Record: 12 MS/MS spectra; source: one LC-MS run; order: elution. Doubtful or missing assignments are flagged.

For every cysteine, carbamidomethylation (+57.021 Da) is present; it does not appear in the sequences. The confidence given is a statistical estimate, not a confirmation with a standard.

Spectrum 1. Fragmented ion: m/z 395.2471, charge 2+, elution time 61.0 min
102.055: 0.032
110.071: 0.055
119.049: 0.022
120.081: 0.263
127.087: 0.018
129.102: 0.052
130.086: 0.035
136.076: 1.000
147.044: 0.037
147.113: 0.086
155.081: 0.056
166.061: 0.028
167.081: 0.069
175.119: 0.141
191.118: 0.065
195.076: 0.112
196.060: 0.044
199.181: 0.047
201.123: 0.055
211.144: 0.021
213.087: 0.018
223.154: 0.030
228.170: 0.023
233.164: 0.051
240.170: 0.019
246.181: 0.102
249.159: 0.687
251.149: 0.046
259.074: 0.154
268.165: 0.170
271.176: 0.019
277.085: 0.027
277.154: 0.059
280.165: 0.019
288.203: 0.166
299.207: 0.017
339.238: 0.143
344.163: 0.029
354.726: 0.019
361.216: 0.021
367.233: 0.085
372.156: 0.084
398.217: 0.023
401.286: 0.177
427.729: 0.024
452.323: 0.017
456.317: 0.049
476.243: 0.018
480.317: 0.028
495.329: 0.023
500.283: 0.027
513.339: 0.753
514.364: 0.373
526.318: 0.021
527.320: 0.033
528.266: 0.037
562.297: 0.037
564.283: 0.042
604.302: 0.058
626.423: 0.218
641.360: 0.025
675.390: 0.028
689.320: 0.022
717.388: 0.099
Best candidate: YIGPLVK, very strong
Matched peaks: int. GP-CO at 127.087, y1-H2O+ at 129.102, y1-NH3+ at 130.086, imm(Y) at 136.076, y1+ at 147.113, int. GP at 155.081, int. PL at 211.144, y2-H2O+ at 228.170, y2+ at 246.181, a2+ at 249.159, int. IGP at 268.165, b2+ at 277.154, int. GPLV at 367.233, y4+ at 456.317, y5+ at 513.339, y6+ at 626.423
Probably mixed in: AFIHIQDSVR (3+), giving y1+ at 175.119, y3+ at 361.216, y4+ at 476.243, y5+ at 604.302, y6+ at 717.388

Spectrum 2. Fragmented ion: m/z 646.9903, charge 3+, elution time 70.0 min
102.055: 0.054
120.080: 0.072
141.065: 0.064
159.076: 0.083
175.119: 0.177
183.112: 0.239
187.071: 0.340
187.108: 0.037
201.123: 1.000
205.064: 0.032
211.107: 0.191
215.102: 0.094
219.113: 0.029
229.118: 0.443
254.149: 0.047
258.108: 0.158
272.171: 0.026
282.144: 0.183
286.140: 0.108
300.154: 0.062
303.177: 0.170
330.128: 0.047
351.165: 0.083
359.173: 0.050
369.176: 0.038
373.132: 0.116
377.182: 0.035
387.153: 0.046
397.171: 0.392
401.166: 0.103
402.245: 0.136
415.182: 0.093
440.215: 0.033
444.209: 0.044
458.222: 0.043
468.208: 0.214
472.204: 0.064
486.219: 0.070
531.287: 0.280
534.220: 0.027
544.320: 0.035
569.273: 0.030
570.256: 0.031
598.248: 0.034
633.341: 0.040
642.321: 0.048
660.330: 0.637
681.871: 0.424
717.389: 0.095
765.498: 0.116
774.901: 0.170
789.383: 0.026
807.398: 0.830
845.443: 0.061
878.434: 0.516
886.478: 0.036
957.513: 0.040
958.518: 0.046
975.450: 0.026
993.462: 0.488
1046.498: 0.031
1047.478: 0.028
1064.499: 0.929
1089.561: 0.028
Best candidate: no reliable match
Some peaks fit a peptide that may have been co-isolated: EVADAFEEVQR (2+), giving y1+ at 175.119, b2+ at 229.118, b3+ at 300.154, y2+ at 303.177, y3+ at 402.245, b4+ at 415.182, b5+ at 486.219, y4+ at 531.287, y5+ at 660.330, y6+ at 807.398, y7+ at 878.434, y8+ at 993.462, y9+ at 1064.499

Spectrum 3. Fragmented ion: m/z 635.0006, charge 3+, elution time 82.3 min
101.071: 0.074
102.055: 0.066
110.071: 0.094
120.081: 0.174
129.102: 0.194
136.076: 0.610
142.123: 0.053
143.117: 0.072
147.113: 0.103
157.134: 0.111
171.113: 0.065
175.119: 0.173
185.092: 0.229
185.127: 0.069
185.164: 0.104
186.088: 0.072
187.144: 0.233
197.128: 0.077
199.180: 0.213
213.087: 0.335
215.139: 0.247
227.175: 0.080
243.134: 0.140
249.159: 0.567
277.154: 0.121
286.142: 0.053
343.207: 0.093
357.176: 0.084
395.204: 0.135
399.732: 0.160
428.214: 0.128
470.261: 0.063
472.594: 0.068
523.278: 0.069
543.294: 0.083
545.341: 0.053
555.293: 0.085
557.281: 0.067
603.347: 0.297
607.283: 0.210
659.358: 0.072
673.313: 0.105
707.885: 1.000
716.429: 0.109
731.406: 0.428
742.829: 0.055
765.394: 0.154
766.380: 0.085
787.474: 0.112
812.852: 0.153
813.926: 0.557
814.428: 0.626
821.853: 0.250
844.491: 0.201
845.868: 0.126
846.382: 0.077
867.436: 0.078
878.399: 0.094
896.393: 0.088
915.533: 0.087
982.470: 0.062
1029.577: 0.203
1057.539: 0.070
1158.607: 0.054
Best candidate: LYPDPSATELRETIAAR, moderate; or LYPDPTASELRETIAAR, very weak
The evidence is split between these peptides.
Matched peaks (top candidate): imm(E) at 102.055, imm(Y) at 136.076, y1+ at 175.119, a2+ at 249.159, b2+ at 277.154, int. PSAT at 357.176, y7-H2O++ at 399.732, y12++ at 659.358, b6+ at 673.313, y13++ at 707.885, y14++ at 765.394, y15++ at 813.926, y15++ isotope at 814.428

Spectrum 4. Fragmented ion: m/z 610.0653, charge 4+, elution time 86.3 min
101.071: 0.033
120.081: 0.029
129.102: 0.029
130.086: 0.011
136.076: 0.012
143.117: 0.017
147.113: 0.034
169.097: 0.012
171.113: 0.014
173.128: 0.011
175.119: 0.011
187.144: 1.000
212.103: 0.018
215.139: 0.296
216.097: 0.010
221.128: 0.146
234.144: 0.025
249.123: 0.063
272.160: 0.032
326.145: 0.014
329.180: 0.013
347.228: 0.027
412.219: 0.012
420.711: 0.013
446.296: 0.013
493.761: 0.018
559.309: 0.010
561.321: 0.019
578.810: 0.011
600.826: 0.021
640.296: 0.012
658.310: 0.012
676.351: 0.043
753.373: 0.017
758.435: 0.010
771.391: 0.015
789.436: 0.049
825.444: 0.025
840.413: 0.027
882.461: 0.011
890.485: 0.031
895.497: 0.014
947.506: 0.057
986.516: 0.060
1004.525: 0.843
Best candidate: TFVDPNNPDDVKTVHALQDAIK, strong
Matched peaks: imm(Q) at 101.071, imm(F) at 120.081, y1-H2O+ at 129.102, y1-NH3+ at 130.086, y1+ at 147.113, a2+ at 221.128, b2+ at 249.123, y7+ at 758.435, y15++ at 825.444, b15++ at 840.413, y16++ at 882.461, y8+ at 895.497
Probably mixed in: TIGGTLDDVLSK (2+), giving b2+ at 215.139, y2+ at 234.144, b3+ at 272.160, b4+ at 329.180, y3+ at 347.228, y4+ at 446.296, y5+ at 561.321, y6+ at 676.351, y7+ at 789.436, y8+ at 890.485, y9+ at 947.506, y10+ at 1004.525

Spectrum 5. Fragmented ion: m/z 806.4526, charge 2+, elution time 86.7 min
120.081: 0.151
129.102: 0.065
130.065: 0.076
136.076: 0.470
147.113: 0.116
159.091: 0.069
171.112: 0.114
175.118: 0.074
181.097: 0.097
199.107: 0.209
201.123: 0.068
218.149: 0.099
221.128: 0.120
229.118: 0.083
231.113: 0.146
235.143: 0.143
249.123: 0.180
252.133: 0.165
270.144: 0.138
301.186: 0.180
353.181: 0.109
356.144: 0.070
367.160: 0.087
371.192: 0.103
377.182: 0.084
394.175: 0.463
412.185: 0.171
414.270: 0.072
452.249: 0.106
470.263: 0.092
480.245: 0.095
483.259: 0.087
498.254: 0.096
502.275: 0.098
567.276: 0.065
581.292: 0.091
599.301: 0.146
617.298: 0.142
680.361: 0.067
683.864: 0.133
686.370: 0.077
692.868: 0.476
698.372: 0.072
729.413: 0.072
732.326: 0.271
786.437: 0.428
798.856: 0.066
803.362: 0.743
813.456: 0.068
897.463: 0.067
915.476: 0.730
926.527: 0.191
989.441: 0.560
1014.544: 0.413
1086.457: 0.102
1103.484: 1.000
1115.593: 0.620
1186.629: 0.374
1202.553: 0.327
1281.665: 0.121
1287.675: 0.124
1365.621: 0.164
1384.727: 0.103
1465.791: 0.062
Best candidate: AREILTELPEELAK, strong
Matched peaks: y1-H2O+ at 129.102, y1+ at 147.113, y2-NH3+ at 201.123, y2+ at 218.149, y6+ at 686.370, b8+ at 926.527, b11+ at 1281.665, b13+ at 1465.791
Probably mixed in: IDPTATVEGTDVIGPK (2+), giving b2+ at 229.118, y3+ at 301.186, y4+ at 414.270, b5+ at 498.254, b6+ at 599.301, b7+ at 698.372, y7+ at 729.413, y8+ at 786.437, y9+ at 915.476, y10+ at 1014.544, y11+ at 1115.593, y12+ at 1186.629, y13+ at 1287.675, y14+ at 1384.727

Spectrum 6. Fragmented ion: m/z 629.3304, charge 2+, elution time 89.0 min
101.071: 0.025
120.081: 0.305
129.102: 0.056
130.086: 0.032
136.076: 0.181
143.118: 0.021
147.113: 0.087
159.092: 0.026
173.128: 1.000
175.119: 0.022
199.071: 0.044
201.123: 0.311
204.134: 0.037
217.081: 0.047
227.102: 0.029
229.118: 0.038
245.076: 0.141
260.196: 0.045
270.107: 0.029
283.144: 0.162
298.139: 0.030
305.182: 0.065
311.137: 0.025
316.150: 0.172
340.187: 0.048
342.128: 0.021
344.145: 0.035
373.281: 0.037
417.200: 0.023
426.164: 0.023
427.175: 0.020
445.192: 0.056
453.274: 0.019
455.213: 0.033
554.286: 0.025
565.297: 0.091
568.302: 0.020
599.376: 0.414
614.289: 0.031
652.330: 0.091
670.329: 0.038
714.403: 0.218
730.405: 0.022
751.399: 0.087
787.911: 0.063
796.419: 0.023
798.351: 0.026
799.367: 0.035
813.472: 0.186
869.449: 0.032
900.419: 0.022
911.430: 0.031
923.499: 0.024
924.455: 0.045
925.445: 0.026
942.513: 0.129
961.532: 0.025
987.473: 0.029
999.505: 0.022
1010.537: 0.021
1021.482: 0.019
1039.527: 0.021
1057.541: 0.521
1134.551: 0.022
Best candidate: SLDEVDPELLK, very strong
Matched peaks: y1-H2O+ at 129.102, y1-NH3+ at 130.086, y1+ at 147.113, a2+ at 173.128, b2+ at 201.123, int. DE-CO at 217.081, int. PE at 227.102, int. LD at 229.118, int. DE at 245.076, y2+ at 260.196, b3-H2O+ at 298.139, b3+ at 316.150, int. PEL at 340.187, int. DPE at 342.128, int. DEV at 344.145, y3+ at 373.281, a4+ at 417.200, b4+ at 445.192, int. PELL at 453.274, int. DPEL at 455.213, y5+ at 599.376, y6+ at 714.403, y7+ at 813.472, y8+ at 942.513, y9-H2O+ at 1039.527, y9+ at 1057.541
Probably mixed in: FYDLNRDPIVSPYTGK (3+), giving y2+ at 204.134, y3+ at 305.182, b2+ at 311.137, b3+ at 426.164, y5+ at 565.297, y6+ at 652.330, y7+ at 751.399, y9+ at 961.532, b9+ at 1134.551

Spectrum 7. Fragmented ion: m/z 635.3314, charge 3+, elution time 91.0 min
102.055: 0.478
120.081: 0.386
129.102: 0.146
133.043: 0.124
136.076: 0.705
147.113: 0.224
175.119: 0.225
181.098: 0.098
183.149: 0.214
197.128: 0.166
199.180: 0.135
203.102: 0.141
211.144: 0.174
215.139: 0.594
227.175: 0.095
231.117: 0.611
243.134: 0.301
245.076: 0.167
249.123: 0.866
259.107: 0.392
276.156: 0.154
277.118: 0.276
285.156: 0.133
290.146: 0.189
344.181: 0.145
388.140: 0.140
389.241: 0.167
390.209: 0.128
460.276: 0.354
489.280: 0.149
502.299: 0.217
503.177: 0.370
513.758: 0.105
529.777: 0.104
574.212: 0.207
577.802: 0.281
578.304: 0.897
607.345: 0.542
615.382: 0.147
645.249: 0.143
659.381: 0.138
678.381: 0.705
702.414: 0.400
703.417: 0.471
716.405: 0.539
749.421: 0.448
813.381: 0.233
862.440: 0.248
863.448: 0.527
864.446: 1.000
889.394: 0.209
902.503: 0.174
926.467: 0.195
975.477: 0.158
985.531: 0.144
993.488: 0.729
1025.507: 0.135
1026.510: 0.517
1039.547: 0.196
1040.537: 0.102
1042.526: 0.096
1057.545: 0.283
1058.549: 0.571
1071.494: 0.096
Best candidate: GYHGVNFGGISVGGIVTNR, strong
Matched peaks: imm(F) at 120.081, imm(Y) at 136.076, y1+ at 175.119, y3+ at 390.209, y4+ at 489.280, y6+ at 659.381, y7+ at 716.405, b9+ at 889.394, y9+ at 902.503, b11-H2O+ at 1071.494
Probably mixed in: EFEDAAFALEK (2+), giving y1+ at 147.113, y2+ at 276.156, b2+ at 277.118, y3+ at 389.241, y4+ at 460.276, y5+ at 607.345, y6+ at 678.381, y7+ at 749.421, y8+ at 864.446, y9+ at 993.488

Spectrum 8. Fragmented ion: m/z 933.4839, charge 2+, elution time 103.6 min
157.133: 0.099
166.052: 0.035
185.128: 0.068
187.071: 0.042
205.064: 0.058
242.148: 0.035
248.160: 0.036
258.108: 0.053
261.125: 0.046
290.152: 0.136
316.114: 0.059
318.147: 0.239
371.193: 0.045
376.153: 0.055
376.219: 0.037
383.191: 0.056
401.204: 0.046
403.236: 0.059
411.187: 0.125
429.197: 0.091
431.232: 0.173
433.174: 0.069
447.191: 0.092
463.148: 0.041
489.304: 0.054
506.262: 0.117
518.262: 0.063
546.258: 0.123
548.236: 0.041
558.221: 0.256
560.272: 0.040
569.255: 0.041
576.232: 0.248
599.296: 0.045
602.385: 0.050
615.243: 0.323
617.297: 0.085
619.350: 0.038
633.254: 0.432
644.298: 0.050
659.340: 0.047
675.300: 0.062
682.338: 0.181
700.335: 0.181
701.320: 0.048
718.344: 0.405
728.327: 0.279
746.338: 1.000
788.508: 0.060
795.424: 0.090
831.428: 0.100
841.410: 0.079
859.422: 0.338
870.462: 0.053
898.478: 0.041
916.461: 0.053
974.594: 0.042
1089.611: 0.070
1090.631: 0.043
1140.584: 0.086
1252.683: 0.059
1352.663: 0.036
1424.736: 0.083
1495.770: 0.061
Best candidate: AIGEAGDYDSVSVILQTK, strong
Matched peaks: a2+ at 157.133, b2+ at 185.128, b3+ at 242.148, y2+ at 248.160, b4+ at 371.193, y3+ at 376.219, y4+ at 489.304, y5+ at 602.385, y16++ at 841.410, y9+ at 974.594, y10+ at 1089.611, y11+ at 1252.683, y13+ at 1424.736, y14+ at 1495.770

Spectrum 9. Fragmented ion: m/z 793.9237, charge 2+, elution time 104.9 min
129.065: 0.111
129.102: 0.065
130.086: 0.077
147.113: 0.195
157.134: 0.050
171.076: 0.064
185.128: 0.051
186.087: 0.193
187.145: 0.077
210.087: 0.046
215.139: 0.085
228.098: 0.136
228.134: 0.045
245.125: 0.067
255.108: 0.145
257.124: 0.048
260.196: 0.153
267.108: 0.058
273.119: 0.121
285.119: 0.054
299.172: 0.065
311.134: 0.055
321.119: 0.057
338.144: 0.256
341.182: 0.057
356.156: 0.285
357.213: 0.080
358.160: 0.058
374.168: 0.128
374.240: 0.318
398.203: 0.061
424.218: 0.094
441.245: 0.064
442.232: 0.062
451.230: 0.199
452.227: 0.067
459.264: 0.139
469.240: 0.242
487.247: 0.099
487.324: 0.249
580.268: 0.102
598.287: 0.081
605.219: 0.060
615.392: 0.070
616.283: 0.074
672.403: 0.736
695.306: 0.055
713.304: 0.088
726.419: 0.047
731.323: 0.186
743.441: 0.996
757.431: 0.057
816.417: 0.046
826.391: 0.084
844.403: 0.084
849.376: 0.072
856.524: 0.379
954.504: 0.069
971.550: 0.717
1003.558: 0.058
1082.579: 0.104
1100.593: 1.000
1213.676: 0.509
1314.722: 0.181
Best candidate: AGGSTLEDIAGQLNLK, very strong
Matched peaks: b2+ at 129.065, y1-H2O+ at 129.102, y1-NH3+ at 130.086, y1+ at 147.113, int. IA-CO at 157.134, int. IA at 185.128, b3+ at 186.087, int. TL-CO at 187.145, int. TL at 215.139, int. LN at 228.134, a4+ at 245.125, b4-H2O+ at 255.108, int. AGQ at 257.124, y2+ at 260.196, b4+ at 273.119, int. GQL at 299.172, b5-H2O+ at 356.156, y3-NH3+ at 357.213, int. LED at 358.160, b5+ at 374.168, y3+ at 374.240, b6-H2O+ at 469.240, b6+ at 487.247, y4+ at 487.324, b7-H2O+ at 598.287, y6+ at 672.403, b8-H2O+ at 713.304, y7-NH3+ at 726.419, b8+ at 731.323, y7+ at 743.441, b9-H2O+ at 826.391, b9+ at 844.403, y8+ at 856.524, y9+ at 971.550, y10-H2O+ at 1082.579, y10+ at 1100.593, y11+ at 1213.676, y12+ at 1314.722

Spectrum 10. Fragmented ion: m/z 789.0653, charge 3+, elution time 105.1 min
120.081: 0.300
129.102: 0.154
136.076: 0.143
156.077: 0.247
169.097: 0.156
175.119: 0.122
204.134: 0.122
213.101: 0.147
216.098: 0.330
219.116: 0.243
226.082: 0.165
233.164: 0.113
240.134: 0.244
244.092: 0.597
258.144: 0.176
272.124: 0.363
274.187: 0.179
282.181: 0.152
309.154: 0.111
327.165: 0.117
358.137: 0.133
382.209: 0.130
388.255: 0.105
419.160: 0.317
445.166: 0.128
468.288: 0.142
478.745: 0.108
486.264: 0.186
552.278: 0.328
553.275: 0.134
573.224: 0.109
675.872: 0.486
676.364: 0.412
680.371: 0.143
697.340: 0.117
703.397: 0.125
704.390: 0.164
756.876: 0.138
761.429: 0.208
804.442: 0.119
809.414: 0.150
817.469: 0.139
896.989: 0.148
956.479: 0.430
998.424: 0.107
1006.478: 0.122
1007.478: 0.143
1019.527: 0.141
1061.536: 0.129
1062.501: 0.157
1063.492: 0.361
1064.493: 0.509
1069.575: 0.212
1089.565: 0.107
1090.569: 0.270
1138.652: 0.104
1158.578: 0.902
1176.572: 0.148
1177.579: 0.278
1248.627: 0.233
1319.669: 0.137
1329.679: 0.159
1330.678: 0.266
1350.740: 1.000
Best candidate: NENSGAGQSGIPALIFEKPLEGH, very strong
Matched peaks: imm(F) at 120.081, y1+ at 156.077, y2+ at 213.101, a2+ at 216.098, b2-H2O+ at 226.082, int. SGI-H2O at 240.134, b2+ at 244.092, int. SGI at 258.144, int. IPA at 282.181, b3+ at 358.137, b4+ at 445.166, y8++ at 478.745, y5+ at 552.278, b6+ at 573.224, y12++ at 675.872, y6+ at 680.371, y15++ at 804.442, y7+ at 809.414, y17++ at 896.989, y8+ at 956.479, b11-NH3+ at 998.424, y21++ at 1061.536, y9+ at 1069.575, y12+ at 1350.740

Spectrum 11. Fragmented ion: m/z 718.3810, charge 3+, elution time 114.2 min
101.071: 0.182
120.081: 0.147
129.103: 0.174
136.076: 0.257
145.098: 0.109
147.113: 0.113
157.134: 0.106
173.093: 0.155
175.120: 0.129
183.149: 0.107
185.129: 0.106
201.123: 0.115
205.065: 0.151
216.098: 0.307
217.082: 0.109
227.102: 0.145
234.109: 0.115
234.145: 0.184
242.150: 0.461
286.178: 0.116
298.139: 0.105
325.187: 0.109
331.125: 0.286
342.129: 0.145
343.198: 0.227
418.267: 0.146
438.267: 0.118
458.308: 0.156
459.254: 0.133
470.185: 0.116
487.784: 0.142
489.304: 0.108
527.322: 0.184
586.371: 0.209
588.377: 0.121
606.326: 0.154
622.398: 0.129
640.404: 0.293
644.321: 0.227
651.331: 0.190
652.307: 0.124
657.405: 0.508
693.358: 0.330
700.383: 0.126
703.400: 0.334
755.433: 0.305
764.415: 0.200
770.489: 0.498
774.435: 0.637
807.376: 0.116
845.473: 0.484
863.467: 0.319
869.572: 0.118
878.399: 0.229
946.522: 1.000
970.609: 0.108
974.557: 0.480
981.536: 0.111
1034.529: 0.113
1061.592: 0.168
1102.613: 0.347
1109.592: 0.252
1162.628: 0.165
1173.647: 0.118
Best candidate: M(ox)GTPQLYALTSPLLTTSSGAK, strong
Matched peaks: imm(Q) at 101.071, y1-H2O+ at 129.103, imm(Y) at 136.076, y1+ at 147.113, y4-NH3++ at 173.093, y2-NH3+ at 201.123, b2+ at 205.065, y10++ at 487.784, y7+ at 651.331, y8+ at 764.415, b7+ at 807.376, b8+ at 878.399, y10+ at 974.557, y11+ at 1061.592, y12+ at 1162.628
Probably mixed in: IQTIAIDPEAGVTAADVAAISK (3+), giving y2+ at 234.145, b2+ at 242.150, b3+ at 343.198, y4+ at 418.267, y5+ at 489.304, b5+ at 527.322, b6+ at 640.404, y7+ at 703.400, b7+ at 755.433, y8+ at 774.435, y9+ at 845.473, y10+ at 946.522, y12+ at 1102.613, b11+ at 1109.592, y13+ at 1173.647

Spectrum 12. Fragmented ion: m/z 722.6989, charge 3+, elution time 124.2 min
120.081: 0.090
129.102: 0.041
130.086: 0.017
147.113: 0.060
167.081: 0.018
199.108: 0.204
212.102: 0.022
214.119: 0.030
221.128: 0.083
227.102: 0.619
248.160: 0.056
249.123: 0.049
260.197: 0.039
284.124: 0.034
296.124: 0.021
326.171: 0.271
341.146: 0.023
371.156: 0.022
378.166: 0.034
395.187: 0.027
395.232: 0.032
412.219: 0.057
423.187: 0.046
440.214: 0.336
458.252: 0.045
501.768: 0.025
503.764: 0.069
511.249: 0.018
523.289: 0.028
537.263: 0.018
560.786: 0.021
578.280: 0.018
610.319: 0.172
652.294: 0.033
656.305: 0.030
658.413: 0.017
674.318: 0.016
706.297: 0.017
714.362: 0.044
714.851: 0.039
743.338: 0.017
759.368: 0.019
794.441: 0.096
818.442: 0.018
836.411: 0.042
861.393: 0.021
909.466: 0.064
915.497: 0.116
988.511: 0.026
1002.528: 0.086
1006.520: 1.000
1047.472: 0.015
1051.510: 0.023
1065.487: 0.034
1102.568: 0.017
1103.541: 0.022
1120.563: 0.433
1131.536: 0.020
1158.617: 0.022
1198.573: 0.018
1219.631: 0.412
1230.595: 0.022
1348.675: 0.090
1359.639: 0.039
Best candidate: TFELSPADFGVSPCVLADIK, strong
Matched peaks: imm(F) at 120.081, y1-H2O+ at 129.102, y1-NH3+ at 130.086, y1+ at 147.113, a2+ at 221.128, b2+ at 249.123, y2+ at 260.197, b3+ at 378.166, y8++ at 458.252, y9++ at 501.768, b5+ at 578.280, y6+ at 658.413, y7+ at 818.442, b8+ at 861.393, y8+ at 915.497, y9+ at 1002.528, b10-H2O+ at 1047.472, b10+ at 1065.487, y11+ at 1158.617

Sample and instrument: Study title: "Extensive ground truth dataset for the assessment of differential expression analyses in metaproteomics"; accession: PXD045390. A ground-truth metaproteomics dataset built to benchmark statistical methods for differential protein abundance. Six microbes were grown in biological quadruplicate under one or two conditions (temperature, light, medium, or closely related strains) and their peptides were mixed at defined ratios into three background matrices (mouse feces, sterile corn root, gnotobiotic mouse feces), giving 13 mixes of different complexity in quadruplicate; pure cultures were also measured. The enzyme used for digestion was trypsin. Acquired on Orbitrap Exploris 480 with HCD.